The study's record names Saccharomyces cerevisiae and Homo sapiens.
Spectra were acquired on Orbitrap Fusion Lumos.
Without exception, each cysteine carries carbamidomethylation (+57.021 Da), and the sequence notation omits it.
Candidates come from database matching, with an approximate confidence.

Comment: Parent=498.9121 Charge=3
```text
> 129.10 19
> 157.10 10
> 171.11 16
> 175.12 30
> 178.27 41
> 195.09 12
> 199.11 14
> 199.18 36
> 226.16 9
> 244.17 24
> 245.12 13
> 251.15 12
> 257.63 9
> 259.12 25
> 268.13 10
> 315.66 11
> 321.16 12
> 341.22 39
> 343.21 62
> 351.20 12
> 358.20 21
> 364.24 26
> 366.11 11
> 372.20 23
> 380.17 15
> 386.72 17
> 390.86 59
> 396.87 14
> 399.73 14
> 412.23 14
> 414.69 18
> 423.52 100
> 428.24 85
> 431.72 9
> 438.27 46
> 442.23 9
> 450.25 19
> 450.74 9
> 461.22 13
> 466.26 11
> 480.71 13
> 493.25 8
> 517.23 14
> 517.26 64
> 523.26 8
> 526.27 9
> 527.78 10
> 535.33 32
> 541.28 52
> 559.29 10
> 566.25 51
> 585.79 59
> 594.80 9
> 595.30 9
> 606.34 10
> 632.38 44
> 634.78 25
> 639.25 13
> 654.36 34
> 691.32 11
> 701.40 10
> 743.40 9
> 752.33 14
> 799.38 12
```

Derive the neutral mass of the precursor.
Result 1493.714 Da; calc: (m/z − 1.00728) × 3.

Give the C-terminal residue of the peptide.
Arginine [R].

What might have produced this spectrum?
1. LLHGAGGHLES[Phospho]PAR (confidence 0.99)

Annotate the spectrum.
423.52 is y12³⁺, 517.26 is y11-H3PO4²⁺, 343.21 is y3, 585.79 is y12-H3PO4²⁺, 541.28 is y5-H3PO4, 566.25 is y11²⁺, 199.18 is a2, 654.36 is y6-H3PO4, 175.12 is y1, 364.24 is b3, 634.78 is y12²⁺, 372.20 is b8²⁺, 412.23 is y4-H3PO4, 752.33 is y6, 461.22 is y13³⁺, 639.25 is y5, 466.26 is precursor-H3PO4³⁺, 606.34 is b7, 527.78 is b11-H3PO4²⁺, 743.40 is b8